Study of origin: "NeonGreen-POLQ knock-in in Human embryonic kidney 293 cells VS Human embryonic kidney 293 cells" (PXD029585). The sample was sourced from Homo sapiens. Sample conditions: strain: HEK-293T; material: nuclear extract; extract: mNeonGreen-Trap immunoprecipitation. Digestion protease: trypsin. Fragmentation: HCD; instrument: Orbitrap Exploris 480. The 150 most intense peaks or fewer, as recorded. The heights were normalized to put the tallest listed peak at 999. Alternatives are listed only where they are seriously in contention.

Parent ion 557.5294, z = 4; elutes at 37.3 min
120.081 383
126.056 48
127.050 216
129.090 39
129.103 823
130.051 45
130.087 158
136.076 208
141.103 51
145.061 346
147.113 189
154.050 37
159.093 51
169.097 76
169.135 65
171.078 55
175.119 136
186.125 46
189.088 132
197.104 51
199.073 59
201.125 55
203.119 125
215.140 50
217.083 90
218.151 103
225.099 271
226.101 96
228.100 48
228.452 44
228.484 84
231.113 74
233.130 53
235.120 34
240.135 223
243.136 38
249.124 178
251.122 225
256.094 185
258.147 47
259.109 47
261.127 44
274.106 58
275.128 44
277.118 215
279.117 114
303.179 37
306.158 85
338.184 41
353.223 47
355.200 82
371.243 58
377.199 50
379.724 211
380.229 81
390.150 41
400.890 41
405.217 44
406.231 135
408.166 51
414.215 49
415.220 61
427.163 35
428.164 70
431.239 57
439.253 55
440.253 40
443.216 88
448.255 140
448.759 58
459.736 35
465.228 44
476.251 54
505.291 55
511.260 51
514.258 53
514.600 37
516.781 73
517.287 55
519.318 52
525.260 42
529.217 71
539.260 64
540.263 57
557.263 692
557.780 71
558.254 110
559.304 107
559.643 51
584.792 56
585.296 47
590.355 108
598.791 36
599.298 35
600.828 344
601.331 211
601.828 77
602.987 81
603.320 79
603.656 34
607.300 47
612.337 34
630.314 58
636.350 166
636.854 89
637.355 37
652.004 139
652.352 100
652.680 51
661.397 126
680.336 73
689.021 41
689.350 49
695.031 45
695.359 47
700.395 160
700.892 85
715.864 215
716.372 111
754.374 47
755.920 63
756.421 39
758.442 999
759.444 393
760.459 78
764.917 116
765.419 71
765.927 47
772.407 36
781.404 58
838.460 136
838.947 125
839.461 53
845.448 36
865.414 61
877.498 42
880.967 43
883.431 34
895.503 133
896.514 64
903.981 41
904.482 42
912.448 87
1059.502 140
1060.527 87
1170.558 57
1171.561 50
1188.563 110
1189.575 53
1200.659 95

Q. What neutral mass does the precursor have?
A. 2226.088 Da, found by subtracting 1.00728 from the m/z and multiplying the difference by 4.

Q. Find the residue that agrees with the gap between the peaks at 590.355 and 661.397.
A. The step is 71.042; alanine (A) has residue mass 71.037 and matches it.

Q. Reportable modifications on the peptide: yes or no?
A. None to report.

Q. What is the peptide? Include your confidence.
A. GSEFMFEKAPAHHPAAISTAK, 99%

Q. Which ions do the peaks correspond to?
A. 147.113: y1 | 218.151: y2 | 406.231: y4 | 519.318: y5 | 590.355: y6 | 661.397: y7 | 758.442: y8 | 379.724: y8++ | 895.503: y9 | 448.255: y9++ | 516.781: y10++ | 1200.659: y12 | 600.828: y12++ | 400.890: y12+++ | 636.350: y13++ | 700.395: y14++ | 764.917: y15++ | 838.460: y16++ | 559.304: y16+++ | 903.981: y17++ | 602.987: y17+++ | 652.004: y18+++ | 695.031: y19+++ | 145.061: b2 | 274.106: b3 | 129.103: y1-H2O | 130.087: y1-NH3 | 201.125: y2-NH3 | 877.498: y9-H2O | 439.253: y9-H2O++ | 755.920: y15-H2O++ | 127.050: b2-H2O | 256.094: b3-H2O | 141.103: internal AP-CO | 169.097: internal AP | 171.078: internal ST-H2O | 189.088: internal ST | 199.073: internal SE-H2O | 217.083: internal SE | 235.120: internal HP | 240.135: internal APA | 249.124: internal EF-CO | 251.122: internal FM-CO | 258.147: internal EK | 259.109: internal EF-H2O | 275.128: internal HH | 277.118: internal EF | 279.117: internal FM | 306.158: internal PAH | 405.217: internal FEK | 440.253: internal PAAIS | 443.216: internal PAHH | 476.251: internal FEKA | 120.081: immonium F | 380.229: y8++ M+1 | 448.759: y9++ M+1 | 517.287: y10++ M+1 | 559.643: y16+++ M+1 | 601.331: y12++ M+1 | 601.828: y12++ M+2 | 603.320: y17+++ M+1 | 603.656: y17+++ M+2 | 636.854: y13++ M+1 | 637.355: y13++ M+2 | 695.359: y19+++ M+1 | 700.892: y14++ M+1 | 756.421: y15-H2O++ M+1 | 759.444: y8 M+1 | 765.419: y15++ M+1 | 765.927: y15++ M+2 | 896.514: y9 M+1 | 904.482: y17++ M+1

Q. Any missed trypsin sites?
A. The missed-cleavage count is 1, with no cut after K8.

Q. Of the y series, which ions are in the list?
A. y1, y2, y4, y5, y6, y7, y8, y9, y10, y12, y13, y14, y15, y16, y17, y18 and y19.

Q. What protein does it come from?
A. RRP12-like protein (RRP12, Q5JTH9), residues 266 to 286.